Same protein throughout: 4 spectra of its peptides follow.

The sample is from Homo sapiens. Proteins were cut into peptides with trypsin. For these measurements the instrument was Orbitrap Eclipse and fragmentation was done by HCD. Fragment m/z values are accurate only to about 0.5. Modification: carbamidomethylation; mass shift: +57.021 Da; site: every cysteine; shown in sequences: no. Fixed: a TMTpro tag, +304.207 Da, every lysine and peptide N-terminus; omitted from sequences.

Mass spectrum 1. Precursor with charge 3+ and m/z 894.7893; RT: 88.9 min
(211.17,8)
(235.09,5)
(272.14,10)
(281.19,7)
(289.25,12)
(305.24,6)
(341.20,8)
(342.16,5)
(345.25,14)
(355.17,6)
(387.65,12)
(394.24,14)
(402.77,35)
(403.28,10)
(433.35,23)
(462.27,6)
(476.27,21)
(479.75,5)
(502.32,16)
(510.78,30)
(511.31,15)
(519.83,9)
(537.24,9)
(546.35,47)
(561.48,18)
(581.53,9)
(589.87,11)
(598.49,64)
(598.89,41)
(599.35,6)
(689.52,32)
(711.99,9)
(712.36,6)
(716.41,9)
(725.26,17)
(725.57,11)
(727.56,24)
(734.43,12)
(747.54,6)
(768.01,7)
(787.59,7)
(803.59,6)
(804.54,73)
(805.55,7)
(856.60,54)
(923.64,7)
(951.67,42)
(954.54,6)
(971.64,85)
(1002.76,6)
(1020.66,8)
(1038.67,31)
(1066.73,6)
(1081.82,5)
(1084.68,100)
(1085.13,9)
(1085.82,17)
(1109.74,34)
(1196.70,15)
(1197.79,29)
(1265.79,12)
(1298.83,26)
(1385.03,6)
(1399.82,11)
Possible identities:
- QQQDFSASSTTILDEEPIVNR: 99%
Ion assignments:
ion	m/z
y9	1084.68
y8	971.64
b4	804.54
y5	598.49
y7	856.60
b5	951.67
b8^2+ or y10^2+	598.89
b7	1109.74
b3	689.52
b6	1038.67
y10	1197.79
y11	1298.83
y6	727.56
b1	433.35
b2	561.48
b8	1196.70
y2	289.25
b11-H2O^2+	734.43
b9-H2O	1265.79
y12	1399.82
y5-NH3	581.53
b6-H2O	1020.66
a5	923.64
b4 13C	805.55
y9-H2O	1066.73
y8-NH3	954.54

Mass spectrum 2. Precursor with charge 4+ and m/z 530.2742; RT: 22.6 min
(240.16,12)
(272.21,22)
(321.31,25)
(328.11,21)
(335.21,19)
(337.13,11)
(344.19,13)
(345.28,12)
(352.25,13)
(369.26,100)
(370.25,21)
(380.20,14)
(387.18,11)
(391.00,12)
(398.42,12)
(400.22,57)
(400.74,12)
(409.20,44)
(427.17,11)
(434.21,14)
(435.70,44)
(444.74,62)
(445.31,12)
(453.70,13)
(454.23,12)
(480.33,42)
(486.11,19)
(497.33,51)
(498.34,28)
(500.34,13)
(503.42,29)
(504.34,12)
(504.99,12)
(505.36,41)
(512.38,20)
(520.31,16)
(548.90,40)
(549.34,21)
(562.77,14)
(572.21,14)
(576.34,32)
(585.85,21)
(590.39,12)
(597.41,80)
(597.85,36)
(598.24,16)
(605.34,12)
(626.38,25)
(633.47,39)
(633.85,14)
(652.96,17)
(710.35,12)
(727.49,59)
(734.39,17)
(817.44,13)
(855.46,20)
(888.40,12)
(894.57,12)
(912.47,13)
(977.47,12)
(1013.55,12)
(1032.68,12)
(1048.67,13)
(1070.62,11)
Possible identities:
- EAAGTTAAAGTGGATEQPPR: 99%
Ion assignments:
ion	m/z
y3	369.26
y6	727.49
y4	497.33
b2	505.36
b4	633.47
b3	576.34
y5	626.38
y2	272.21
y3 13C	370.25
y8	855.46
b5	734.39
b1	434.21
y9	912.47
b6-H2O	817.44
y3-NH3	352.25
b9	1048.67
y6-NH3	710.35
b8	977.47
y10	1013.55
y11	1070.62

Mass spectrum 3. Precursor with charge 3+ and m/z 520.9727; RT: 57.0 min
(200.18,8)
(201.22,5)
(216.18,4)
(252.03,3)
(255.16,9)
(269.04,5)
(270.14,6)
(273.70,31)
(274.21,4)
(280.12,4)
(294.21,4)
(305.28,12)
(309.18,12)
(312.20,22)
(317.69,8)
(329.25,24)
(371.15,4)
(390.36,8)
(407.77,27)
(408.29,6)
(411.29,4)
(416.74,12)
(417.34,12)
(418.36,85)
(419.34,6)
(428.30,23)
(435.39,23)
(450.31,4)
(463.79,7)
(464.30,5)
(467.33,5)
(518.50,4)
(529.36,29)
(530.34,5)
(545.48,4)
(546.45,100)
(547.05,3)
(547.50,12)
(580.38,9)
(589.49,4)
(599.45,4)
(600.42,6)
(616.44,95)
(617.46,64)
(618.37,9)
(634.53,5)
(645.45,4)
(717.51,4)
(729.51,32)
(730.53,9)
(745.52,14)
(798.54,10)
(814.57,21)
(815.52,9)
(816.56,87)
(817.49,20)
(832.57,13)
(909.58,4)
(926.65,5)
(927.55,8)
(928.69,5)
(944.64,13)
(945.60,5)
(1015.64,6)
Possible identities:
- LQAQSLSTVGPR: 99%
Ion assignments:
ion	m/z
b2	546.45
y6	616.44
y8	816.56
b1	418.36
y7	729.51
b2^2+	273.70
y5	529.36
y3	329.25
y4	428.30
y3-NH3	312.20
b5-H2O	814.57
y8 13C	817.49
b4	745.52
b5	832.57
y9	944.64
y8-H2O	798.54
y2-NH3	255.16
y7 13C	730.53
a1	390.36
y10	1015.64
b3-NH3	600.42
b1 13C	419.34
y5 13C	530.34
a4	717.51
a2	518.50
a3	589.49
b10^2+	645.45
y4-NH3	411.29

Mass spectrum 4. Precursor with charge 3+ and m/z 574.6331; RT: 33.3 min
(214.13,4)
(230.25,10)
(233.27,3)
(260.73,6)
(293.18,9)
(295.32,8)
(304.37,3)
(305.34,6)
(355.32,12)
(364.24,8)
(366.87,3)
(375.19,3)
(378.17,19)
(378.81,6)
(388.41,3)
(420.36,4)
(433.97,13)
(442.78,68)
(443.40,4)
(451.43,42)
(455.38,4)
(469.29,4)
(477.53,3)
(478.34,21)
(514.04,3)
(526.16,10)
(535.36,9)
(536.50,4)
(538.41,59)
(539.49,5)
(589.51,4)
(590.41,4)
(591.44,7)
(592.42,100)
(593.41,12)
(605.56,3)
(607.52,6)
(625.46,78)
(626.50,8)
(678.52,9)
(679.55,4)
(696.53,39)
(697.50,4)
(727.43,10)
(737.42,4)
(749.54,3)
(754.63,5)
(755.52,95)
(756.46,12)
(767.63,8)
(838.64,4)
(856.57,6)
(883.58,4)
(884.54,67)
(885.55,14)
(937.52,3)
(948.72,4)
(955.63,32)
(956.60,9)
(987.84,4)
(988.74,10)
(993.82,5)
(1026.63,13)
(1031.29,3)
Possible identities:
- DDGYEAAASSK: 99%
Ion assignments:
ion	m/z
b3	592.42
b4	755.52
y3	625.46
b5^2+	442.78
b5	884.54
y2	538.41
y1	451.43
y4	696.53
b6	955.63
b6^2+	478.34
b5 13C	885.55
b7	1026.63
b5-H2O^2+	433.97
b3 13C	593.41
b4 13C	756.46
a4	727.43
b2	535.36
y4-H2O	678.52
b6 13C	956.60
y5	767.63
y3 13C	626.50
y3-H2O	607.52
y2 13C	539.49
b6-H2O^2+	469.29
b1	420.36
y4 13C	697.50
b4-H2O	737.42
y6	838.64
b2 13C	536.50
y5-H2O	749.54
b6-H2O	937.52
b7^2+	514.04

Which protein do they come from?
U4/U6.U5 tri-snRNP-associated protein 1 (SART1, O43290).

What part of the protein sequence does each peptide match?
EAAGTTAAAGTGGATEQPPR (12-31), DDGYEAAASSK (99-109), LQAQSLSTVGPR (374-385), QQQDFSASSTTILDEEPIVNR (616-636).

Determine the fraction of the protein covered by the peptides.
64 of the 800 residues, or 8%.